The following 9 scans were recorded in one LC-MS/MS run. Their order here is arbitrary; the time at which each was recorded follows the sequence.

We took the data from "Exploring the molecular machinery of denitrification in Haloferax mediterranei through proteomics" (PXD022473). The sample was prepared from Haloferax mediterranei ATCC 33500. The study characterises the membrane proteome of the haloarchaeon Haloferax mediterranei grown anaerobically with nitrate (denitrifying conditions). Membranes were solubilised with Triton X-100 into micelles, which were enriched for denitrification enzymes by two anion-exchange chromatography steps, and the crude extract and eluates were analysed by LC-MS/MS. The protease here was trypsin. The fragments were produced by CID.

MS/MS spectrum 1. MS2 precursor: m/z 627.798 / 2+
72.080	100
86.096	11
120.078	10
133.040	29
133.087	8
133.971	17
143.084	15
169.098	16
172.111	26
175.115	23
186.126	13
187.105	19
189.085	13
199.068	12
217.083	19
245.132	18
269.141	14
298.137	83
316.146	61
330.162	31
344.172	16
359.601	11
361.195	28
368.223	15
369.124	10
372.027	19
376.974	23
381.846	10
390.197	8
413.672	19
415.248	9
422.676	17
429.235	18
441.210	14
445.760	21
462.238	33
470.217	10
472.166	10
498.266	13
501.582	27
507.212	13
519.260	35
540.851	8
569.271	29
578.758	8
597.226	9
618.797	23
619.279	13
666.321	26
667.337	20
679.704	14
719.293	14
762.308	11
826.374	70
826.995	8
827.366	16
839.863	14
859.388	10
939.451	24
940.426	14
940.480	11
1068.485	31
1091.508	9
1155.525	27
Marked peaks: immonium V = 72.080, immonium L/I = 86.096, immonium F = 120.078, b2-H2O = 169.098, y1 = 175.115, b2 = 187.105, b3-H2O = 298.137, b3 = 316.146, internal-SEL = 330.162, y2-NH3 = 344.172, y2 = 361.195, b4 = 429.235, y3 = 462.238, y7++ = 470.217, y4 = 519.260, y9-H2O++ = 569.271, prec-H2O++ = 618.797, prec-NH3++ = 619.279, y5 = 666.321, y6 = 826.374, y7 = 939.451, y8 = 1068.485, y9 = 1155.525
Top hit: VSELC[+57.0215]FGTWR
How sure: firm, 99%
RT: 68.8 min

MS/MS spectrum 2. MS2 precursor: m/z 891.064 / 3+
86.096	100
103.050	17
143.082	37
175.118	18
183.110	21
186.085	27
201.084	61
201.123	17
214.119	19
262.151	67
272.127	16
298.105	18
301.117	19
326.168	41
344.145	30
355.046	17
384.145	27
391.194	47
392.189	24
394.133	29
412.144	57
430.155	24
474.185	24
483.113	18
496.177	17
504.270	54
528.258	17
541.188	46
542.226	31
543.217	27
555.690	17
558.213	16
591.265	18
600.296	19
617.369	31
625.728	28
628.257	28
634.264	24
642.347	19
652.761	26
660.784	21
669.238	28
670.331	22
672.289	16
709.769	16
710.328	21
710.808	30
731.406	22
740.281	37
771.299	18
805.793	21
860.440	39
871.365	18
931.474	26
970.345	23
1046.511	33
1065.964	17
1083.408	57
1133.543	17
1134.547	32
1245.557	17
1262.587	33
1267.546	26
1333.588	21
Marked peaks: immonium L/I = 86.096, internal-AA = 143.082, y1 = 175.118, internal-AAA = 214.119, y2 = 262.151, internal-DDI = 344.145, y3 = 391.194, b4-H2O = 394.133, b4 = 412.144, internal-DGQE = 430.155, y4 = 504.270, b5 = 541.188, y5 = 617.369, b6 = 669.238, y6 = 731.406, b7 = 740.281, y7 = 860.440, y8 = 931.474, b9 = 970.345, y9 = 1046.511, b10 = 1083.408, y10 = 1133.543, y11-NH3 = 1245.557, y11 = 1262.587, b12 = 1267.546
Top hit: [-17.0265]-QDGQEQADDIIAAAESDAENILESR
How sure: firm, 99%
RT: 124.8 min

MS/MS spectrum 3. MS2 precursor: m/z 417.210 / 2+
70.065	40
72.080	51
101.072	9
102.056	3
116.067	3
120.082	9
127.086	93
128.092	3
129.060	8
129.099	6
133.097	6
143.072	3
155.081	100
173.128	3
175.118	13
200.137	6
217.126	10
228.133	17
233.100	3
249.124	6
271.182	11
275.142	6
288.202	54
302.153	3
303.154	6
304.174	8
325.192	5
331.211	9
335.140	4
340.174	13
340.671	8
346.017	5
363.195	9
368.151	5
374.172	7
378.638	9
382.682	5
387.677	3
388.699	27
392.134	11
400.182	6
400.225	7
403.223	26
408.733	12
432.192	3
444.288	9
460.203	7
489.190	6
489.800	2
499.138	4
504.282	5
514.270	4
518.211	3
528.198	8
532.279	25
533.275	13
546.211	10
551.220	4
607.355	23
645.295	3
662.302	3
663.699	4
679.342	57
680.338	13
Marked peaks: immonium P = 70.065, immonium E = 102.056, immonium F = 120.082, a2 = 127.086, b2 = 155.081, y1 = 175.118, y2 = 288.202, b3 = 302.153, y5++ = 340.174, internal-PFE = 374.172, y6++ = 388.699, y3 = 403.223, y4-H2O = 514.270, y4 = 532.279, b5 = 546.211, y5-NH3 = 662.302, y5 = 679.342
Top hit: GPFEDIR
How sure: firm, 99%
RT: 40.0 min

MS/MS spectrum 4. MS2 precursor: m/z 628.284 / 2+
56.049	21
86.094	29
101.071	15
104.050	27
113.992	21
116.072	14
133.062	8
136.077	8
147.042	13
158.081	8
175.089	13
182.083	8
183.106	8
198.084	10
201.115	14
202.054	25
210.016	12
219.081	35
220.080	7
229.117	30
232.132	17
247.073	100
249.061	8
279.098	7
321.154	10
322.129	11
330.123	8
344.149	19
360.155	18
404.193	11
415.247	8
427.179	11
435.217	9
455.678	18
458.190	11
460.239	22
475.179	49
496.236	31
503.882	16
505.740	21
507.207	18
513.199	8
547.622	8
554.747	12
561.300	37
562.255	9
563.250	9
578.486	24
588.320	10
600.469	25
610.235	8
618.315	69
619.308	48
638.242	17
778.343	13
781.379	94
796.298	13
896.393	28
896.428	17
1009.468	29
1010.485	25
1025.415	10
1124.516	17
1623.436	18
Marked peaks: immonium L/I = 86.094, immonium M = 104.050, immonium Y = 136.077, a2 = 219.081, internal-DL = 229.117, b2 = 247.073, b3 = 360.155, internal-YGTL = 435.217, y4 = 460.239, b4 = 475.179, y9-H2O++ = 496.236, internal-DLDY = 507.207, y5 = 561.300, y6 = 618.315, b5 = 638.242, y7 = 781.379, b7 = 796.298, y8 = 896.393, y10 = 1124.516
Top hit: MDLDYGTLDGR
How sure: firm, 99%
RT: 55.3 min

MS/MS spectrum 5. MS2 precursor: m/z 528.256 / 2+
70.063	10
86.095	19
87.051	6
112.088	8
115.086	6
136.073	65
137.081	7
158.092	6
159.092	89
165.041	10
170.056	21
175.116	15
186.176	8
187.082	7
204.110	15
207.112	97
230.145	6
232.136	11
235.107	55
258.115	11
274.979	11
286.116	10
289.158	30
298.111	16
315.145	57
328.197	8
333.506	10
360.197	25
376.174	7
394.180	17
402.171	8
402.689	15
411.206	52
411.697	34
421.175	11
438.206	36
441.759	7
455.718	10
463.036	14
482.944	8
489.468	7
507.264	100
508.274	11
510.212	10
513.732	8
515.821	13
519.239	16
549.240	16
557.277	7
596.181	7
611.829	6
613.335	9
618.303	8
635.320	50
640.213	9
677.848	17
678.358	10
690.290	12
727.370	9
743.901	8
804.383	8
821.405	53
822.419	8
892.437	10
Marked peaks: immonium Y = 136.073, y1-NH3 = 158.092, immonium W = 159.092, y1 = 175.116, a2 = 207.112, y2 = 232.136, b2 = 235.107, y3 = 289.158, internal-WQ = 315.145, y4 = 360.197, y7-NH3++ = 402.689, y7++ = 411.206, y8-NH3++ = 438.206, y5 = 507.264, prec-H2O++ = 519.239, b4 = 549.240, y6-NH3 = 618.303, y6 = 635.320, y7-NH3 = 804.383, y7 = 821.405, y8 = 892.437
Top hit: YAWQFAGGR
How sure: firm, 99%
RT: 54.1 min

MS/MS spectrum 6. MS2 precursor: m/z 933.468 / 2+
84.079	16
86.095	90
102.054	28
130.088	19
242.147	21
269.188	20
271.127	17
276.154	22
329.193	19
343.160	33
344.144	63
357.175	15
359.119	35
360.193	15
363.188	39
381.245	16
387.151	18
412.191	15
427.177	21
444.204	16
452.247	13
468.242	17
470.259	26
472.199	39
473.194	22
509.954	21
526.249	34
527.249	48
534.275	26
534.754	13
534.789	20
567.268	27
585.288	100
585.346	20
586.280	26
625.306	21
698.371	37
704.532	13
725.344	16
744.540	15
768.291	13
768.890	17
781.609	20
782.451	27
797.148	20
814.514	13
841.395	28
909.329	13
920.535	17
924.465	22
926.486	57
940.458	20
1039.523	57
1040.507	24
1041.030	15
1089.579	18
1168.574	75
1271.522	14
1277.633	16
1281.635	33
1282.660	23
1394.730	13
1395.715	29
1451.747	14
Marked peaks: immonium K-NH3 = 84.079, immonium L/I = 86.095, immonium E = 102.054, y1-NH3 = 130.088, internal-AGL = 242.147, y2 = 276.154, b3 = 344.144, internal-DAGL = 357.175, internal-DDAG = 359.119, y3 = 363.188, a5 = 444.204, b5 = 472.199, y4 = 526.249, b6-H2O = 567.268, b6 = 585.288, b7 = 698.371, y7 = 841.395, prec-H2O++ = 924.465, b9 = 926.486, y8 = 940.458, y9 = 1039.523, y10 = 1168.574, y11 = 1281.635, y12 = 1394.730, y13 = 1451.747
Top hit: LDDAGLIEVVDTVYSEK
How sure: firm, 99%
RT: 101.7 min

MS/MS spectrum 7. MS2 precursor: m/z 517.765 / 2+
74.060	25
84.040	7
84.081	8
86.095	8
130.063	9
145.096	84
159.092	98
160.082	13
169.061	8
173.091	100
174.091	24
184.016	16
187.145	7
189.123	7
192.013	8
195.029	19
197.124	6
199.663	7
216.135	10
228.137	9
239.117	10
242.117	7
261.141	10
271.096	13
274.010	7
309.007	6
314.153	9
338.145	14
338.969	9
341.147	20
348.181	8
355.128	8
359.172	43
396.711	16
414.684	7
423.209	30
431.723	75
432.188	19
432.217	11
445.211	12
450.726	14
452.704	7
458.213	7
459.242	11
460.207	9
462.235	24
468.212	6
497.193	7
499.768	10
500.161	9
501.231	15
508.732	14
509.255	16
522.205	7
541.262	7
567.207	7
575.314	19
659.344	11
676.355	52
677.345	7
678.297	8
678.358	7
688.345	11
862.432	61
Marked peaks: a1 = 74.060, immonium K-NH3 = 84.081, immonium L/I = 86.095, a2 = 145.096, immonium W = 159.092, b2 = 173.091, y2-H2O = 216.135, y3 = 348.181, b3 = 359.172, y7-NH3++ = 423.209, y7++ = 431.723, y4-NH3 = 445.211, y4 = 462.235, prec-NH3++ = 509.255, y5 = 575.314, y6-NH3 = 659.344, y6 = 676.355, y7 = 862.432
Top hit: TAWTLNNSK
How sure: firm, 98%
RT: 34.8 min

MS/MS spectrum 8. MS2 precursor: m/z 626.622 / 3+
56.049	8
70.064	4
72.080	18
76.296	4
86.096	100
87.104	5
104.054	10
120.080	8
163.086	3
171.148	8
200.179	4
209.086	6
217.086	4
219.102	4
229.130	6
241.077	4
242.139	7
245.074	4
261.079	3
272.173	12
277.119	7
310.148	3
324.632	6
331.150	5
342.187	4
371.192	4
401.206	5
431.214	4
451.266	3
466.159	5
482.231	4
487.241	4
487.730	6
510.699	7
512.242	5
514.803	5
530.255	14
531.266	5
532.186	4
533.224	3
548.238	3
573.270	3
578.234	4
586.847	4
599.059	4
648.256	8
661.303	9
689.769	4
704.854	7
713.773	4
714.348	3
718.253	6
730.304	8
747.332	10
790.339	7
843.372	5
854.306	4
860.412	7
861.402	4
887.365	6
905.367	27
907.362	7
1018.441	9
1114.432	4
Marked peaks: immonium P = 70.064, immonium V = 72.080, immonium L/I = 86.096, immonium M = 104.054, immonium F = 120.080, y2 = 272.173, b2 = 277.119, y5++ = 331.150, y4-H2O = 512.242, y4 = 530.255, b6 = 648.256, y5 = 661.303, b7-NH3 = 730.304, b7 = 747.332, y6 = 790.339, b8-NH3 = 843.372, b8 = 860.412, y7-H2O = 887.365, y7 = 905.367, y8 = 1018.441
Top hit: FEDNAAVIIDEMEEPR
How sure: firm, 99%
RT: 84.0 min

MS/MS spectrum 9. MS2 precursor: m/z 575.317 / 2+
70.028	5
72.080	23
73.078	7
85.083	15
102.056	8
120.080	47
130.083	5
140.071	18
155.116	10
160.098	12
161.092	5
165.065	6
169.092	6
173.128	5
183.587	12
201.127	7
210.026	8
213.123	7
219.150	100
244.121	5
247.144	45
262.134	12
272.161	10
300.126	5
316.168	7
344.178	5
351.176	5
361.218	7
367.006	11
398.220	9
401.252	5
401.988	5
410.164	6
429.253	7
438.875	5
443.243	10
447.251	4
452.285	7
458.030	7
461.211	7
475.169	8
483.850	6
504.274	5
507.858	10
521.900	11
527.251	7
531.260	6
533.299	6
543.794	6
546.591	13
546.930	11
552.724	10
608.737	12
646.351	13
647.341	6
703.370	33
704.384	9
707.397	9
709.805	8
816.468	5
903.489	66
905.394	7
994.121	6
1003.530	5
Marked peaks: immonium V = 72.080, immonium F = 120.080, y1-NH3 = 130.083, a2 = 219.150, b2 = 247.144, y2 = 262.134, b3-H2O = 316.168, y3-NH3 = 344.178, b4-H2O = 429.253, y4-NH3 = 443.243, b4 = 447.251, b5 = 504.274, y5 = 646.351, y6 = 703.370, y7 = 816.468, y8 = 903.489, b9 = 1003.530
Top hit: FVSLGWVVDK
How sure: firm, 99%
RT: 81.0 min